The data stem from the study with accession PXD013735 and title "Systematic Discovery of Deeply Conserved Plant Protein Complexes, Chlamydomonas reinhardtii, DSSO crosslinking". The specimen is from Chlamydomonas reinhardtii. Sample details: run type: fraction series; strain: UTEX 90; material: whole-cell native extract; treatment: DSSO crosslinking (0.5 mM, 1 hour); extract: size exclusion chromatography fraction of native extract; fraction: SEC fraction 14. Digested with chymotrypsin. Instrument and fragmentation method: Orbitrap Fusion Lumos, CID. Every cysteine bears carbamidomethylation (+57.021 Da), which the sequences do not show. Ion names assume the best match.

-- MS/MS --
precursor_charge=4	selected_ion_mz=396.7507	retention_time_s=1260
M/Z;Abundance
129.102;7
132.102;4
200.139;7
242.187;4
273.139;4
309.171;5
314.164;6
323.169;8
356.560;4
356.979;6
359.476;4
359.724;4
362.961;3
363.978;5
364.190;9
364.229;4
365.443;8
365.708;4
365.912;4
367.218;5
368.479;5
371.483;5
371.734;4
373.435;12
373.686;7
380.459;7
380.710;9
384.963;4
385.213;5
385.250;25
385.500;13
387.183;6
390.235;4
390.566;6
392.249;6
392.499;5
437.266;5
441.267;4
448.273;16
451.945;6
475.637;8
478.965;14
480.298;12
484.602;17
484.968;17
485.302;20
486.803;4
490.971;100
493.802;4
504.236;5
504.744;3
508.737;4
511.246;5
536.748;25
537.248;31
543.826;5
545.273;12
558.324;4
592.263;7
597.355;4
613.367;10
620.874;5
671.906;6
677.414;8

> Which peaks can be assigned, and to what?
132.102 [y1] | 493.802 [y9²⁺] | 558.324 [y10²⁺] | 671.906 [y12²⁺] | 448.273 [y12³⁺] | 490.971 [y13³⁺] | 368.479 [y13⁴⁺] | 242.187 [b2] | 356.560 [b9³⁺] | 613.367 [b11²⁺] | 677.414 [b12²⁺] | 451.945 [b12³⁺] | 484.968 [b13³⁺] | 392.249 [precursor-H2O⁴⁺] | 392.499 [precursor-NH3⁴⁺] | 485.302 [b13³⁺ 13C]

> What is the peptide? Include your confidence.
#1 IKKVEERALGTKVL (prob. 99%)